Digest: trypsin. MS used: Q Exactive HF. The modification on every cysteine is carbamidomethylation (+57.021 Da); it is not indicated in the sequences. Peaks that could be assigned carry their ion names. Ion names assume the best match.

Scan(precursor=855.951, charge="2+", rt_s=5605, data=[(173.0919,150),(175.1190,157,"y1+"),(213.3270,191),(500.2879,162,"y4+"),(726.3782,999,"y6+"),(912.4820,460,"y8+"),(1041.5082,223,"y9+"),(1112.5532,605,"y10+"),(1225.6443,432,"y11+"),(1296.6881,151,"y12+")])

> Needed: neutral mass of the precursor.
1709.887 Da = 2 × (m/z − 1.00728).

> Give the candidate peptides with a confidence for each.
ETLAALAESVPEPVER (0.99)

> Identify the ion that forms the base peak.
The ion at m/z 726.3782 is y6+, corresponding to the last 6 residues (PEPVER), charge 1+.